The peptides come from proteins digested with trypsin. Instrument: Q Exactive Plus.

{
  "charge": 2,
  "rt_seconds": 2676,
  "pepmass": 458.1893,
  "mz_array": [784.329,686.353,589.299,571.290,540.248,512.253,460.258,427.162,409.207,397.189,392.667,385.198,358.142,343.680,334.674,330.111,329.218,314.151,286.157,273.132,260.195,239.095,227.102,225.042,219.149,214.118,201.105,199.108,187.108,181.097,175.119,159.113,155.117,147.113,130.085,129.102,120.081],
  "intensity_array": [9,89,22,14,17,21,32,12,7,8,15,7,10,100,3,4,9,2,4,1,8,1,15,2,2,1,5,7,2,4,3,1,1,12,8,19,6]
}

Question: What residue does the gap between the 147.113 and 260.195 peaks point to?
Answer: Gap of 113.082 observed, consistent with residue mass 113.084 for leucine or isoleucine (L/I).

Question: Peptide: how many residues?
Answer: 7 residues in total.

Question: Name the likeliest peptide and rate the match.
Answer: {"MPEMS[+79.9663]IK": 0.99}

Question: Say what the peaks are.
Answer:
147.113 → y1+
260.195 → y2+
784.329 → y6+
392.667 → y6++
358.142 → b3+
129.102 → y1-H2O+
130.085 → y1-NH3+
329.218 → y3-H3PO4+
460.258 → y4-H3PO4+
589.299 → y5-H3PO4+
686.353 → y6-H3PO4+
343.680 → y6-H3PO4++
201.105 → a2+
199.108 → internal PE-CO
227.102 → internal PE

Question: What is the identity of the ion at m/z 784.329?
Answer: The ion observed at m/z 784.329 is y6+. It represents the last 6 residues (PEMSIK), charge 1+.

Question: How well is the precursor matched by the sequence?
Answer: Taking 458.1894 as the calculated m/z, the error equals -0.3 ppm.

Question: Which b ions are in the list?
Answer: b3.